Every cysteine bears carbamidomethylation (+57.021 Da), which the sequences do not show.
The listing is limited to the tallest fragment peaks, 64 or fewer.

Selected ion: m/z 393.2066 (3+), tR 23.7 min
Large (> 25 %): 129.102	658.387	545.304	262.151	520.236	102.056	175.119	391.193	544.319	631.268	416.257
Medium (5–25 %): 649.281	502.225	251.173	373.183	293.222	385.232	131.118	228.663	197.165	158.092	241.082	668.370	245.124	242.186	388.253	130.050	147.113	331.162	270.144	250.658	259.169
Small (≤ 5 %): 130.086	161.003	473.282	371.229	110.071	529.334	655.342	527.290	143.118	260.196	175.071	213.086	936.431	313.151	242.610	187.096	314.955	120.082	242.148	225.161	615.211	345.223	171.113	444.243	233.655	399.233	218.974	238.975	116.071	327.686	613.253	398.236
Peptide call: LKSSLEEESR
Estimated probability: 95%
PTMs: none; Elemental formula: C48H84N14O20; Explained intensity: 39%; Taxon: Homo sapiens; Neutral mass: 1176.598 Da; Order not shown by the fragments: L1-K2, S3-L5
What each peak is: immonium E at 102.056, y1-NH3 at 158.092, internal SS at 175.071, y1 at 175.119, y3-H2O(2+) at 187.096, b2-NH3 at 225.161, b2 at 242.186, y2-NH3 at 245.124, y2 at 262.151, y3-H2O at 373.183, y3 at 391.193, b4-H2O at 398.236, y4-H2O at 502.225, y4 at 520.236, b5 at 529.334, y5-H2O at 631.268, y5 at 649.281, y8 at 936.431

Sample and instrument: Sample from Homo sapiens. Sample conditions: run type: fraction series; material: kidney cortex biopsy, pooled; fraction: gel slice 05. Proteins were subjected to digestion with trypsin. Analysis was carried out on Q Exactive HF.